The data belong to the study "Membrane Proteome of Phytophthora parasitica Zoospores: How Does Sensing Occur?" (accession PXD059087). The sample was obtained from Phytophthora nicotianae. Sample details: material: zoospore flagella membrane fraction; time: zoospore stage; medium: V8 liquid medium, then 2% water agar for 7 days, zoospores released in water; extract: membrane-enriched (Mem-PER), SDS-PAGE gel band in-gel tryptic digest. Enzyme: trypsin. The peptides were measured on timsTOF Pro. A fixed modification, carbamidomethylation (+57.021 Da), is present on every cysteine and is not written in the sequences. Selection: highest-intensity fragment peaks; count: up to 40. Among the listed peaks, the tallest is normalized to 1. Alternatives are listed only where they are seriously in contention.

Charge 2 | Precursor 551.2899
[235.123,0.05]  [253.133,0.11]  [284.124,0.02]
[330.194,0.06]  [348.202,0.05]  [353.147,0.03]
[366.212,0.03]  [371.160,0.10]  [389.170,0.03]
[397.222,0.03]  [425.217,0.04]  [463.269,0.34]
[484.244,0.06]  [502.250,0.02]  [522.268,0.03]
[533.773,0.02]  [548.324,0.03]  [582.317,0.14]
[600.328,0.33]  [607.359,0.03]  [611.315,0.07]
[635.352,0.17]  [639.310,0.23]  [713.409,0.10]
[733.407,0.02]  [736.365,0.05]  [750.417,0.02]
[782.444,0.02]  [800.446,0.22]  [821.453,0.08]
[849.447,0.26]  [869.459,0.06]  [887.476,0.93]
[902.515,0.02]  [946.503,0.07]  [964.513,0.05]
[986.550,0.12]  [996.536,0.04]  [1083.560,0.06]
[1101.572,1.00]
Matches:
  DVSSIHPLPH - near certain
Mods: none
Formula: C49H76N14O15
Theoretical neutral mass: 1100.5615 Da
Error: +3.4 ppm
Bonds covered: 9 of 9
Peptide ends: one end was not made by the enzyme
Order not shown by the fragments: none
Marked peaks:
253.133 → y2
366.212 → y3
463.269 → y4
600.328 → y5
713.409 → y6
800.446 → y7
887.476 → y8
986.550 → y9
389.170 → b4
502.250 → b5
639.310 → b6
736.365 → b7
849.447 → b8
946.503 → b9
348.202 → y3-H2O
782.444 → y7-H2O
869.459 → y8-H2O
284.124 → b3-H2O
371.160 → b4-H2O
484.244 → b5-H2O
611.315 → a6
821.453 → a8
1101.572 → precursor
425.217 → int SSIH